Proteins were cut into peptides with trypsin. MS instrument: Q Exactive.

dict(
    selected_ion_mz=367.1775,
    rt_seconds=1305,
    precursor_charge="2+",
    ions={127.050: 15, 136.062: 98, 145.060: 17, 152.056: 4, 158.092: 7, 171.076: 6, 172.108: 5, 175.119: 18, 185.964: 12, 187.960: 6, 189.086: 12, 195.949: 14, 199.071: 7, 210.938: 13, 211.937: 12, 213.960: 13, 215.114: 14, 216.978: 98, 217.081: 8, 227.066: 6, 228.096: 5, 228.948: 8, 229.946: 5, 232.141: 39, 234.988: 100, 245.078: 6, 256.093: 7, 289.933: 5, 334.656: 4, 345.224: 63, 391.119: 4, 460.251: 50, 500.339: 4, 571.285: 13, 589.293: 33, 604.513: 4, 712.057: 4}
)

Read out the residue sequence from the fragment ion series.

The precursor sits at m/z 367.1775 with charge 2+, so the neutral mass is 732.340 Da.

y series, C-terminal residue first, counted from water plus a proton (19.018):
y1 175.119: +156.101 = R
y2 232.141: +57.022 = G
y3 345.224: +113.083 = L/I
y4 460.251: +115.027 = D
y5 589.293: +129.042 = E
End of the y ladder to MH+: 144.05 = perhaps G + S (order unknown)

Partial sequence: <gap 144.05>EDLGR. Each L may be isoleucine.

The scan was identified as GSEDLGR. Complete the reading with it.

Gap 144.05 -> GS (144.053)
Its calculated mass is 732.340 Da, and the precursor gives 732.340.

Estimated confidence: almost certain
Fragment assignments: 175.119 -> y1, 232.141 -> y2, 345.224 -> y3, 460.251 -> y4, 589.293 -> y5, 145.060 -> b2, 158.092 -> y1-NH3, 215.114 -> y2-NH3, 571.285 -> y5-H2O, 127.050 -> b2-H2O, 256.093 -> b3-H2O